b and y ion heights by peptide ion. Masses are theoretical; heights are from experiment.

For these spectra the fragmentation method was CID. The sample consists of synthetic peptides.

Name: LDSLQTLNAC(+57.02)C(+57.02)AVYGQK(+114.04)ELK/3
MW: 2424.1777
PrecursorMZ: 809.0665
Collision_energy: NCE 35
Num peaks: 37
229.118 1 b2+
260.197 4 y2+
316.150 11 b3+
389.239 6 y3+
408.732 4 y6++
429.234 7 b4+
490.264 19 y7++
539.798 12 y8++
557.293 14 b5+
575.317 5 y9++
631.377 13 y4+
655.332 9 y10++
658.341 8 b6+
735.347 28 y11++
759.436 10 y5+
771.425 57 b7+
816.457 35 y6+
827.887 79 y13++
884.429 63 y14++
885.468 43 b8+
934.953 48 y15++
956.505 5 b9+
979.521 54 y7+
998.983 100 y16++
1018.980 2 b17++
1055.525 14 y17++
1078.589 12 y8+
1083.501 3 b18++
1099.041 13 y18++
1116.535 1 b10+
1140.043 3 b19++
1149.626 7 y9+
1156.554 13 y19++
1309.657 4 y10+
1347.603 3 b12+
1446.672 2 b13+
1469.688 1 y11+

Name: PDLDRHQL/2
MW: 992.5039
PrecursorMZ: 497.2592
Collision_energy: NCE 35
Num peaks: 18
213.087 11 b2+
260.160 5 y2+
277.164 3 y4++
326.171 9 b3+
334.677 3 y5++
367.683 9 b6++
391.219 41 y6++
397.219 9 y3+
431.712 100 b7++
441.198 37 b4+
448.733 13 y7++
553.320 19 y4+
597.299 6 b5+
668.347 11 y5+
734.358 28 b6+
781.432 17 y6+
862.417 2 b7+
896.458 5 y7+

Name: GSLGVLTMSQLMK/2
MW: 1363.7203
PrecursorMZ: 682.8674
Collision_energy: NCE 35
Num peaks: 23
278.153 2 y2+
315.166 1 b4+
369.188 1 y6++
391.237 3 y3+
414.235 4 b5+
519.296 7 y4+
525.788 1 y9++
527.319 5 b6+
554.299 2 y10++
606.328 9 y5+
610.841 3 y11++
628.366 5 b7+
654.357 100 y12++
737.368 7 y6+
759.407 4 b8+
838.416 18 y7+
846.439 3 b9+
951.500 22 y8+
974.498 2 b10+
1050.569 2 y9+
1087.582 4 b11+
1107.590 3 y10+
1218.622 6 b12+

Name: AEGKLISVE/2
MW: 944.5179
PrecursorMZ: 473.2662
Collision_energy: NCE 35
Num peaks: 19
148.060 31 y1+
201.087 33 b2+
247.129 13 y2+
258.108 2 b3+
334.161 36 y3+
344.716 2 y6++
373.226 1 y7++
386.203 17 b4+
399.740 12 b8++
437.748 7 y8++
447.245 7 y4+
499.287 6 b5+
560.329 5 y5+
612.372 75 b6+
688.424 2 y6+
699.404 19 b7+
745.445 100 y7+
798.472 76 b8+
874.488 2 y8+

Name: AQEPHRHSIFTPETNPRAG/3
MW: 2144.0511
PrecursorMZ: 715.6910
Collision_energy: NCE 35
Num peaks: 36
329.146 5 b3+
360.183 1 b6++
400.230 5 y4+
421.212 16 y8++
428.712 6 b7++
471.736 4 y9++
472.228 22 b8++
514.273 14 y5+
528.770 27 b9++
545.270 1 y10++
563.257 3 b5+
601.812 2 y11++
602.305 49 b10++
615.321 14 y6+
645.328 10 y12++
652.828 34 b11++
701.355 7 b12++
719.358 2 b6+
744.363 6 y7+
765.876 4 b13++
791.908 5 y14++
816.400 2 b14++
841.416 100 y8+
856.417 4 b7+
860.437 3 y15++
873.421 8 b15++
908.964 40 y16++
942.464 26 y9+
943.449 11 b8+
973.485 16 y17++
1056.533 4 b9+
1089.532 29 y10+
1202.616 4 y11+
1203.602 5 b10+
1289.648 2 y12+
1304.649 3 b11+

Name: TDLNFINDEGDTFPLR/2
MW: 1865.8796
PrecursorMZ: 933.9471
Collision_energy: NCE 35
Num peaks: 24
330.166 3 b3+
385.256 41 y3+
444.209 5 b4+
532.324 24 y4+
591.277 16 b5+
633.372 25 y5+
704.361 16 b6+
712.346 2 y12++
748.399 11 y6+
769.368 8 y13++
805.420 36 y7+
818.404 6 b7+
825.910 14 y14++
1049.490 31 y9+
1062.474 7 b9+
1119.495 3 b10+
1163.533 100 y10+
1234.522 8 b11+
1276.617 54 y11+
1335.570 11 b12+
1423.685 19 y12+
1482.638 20 b13+
1537.728 6 y13+
1692.775 3 b15+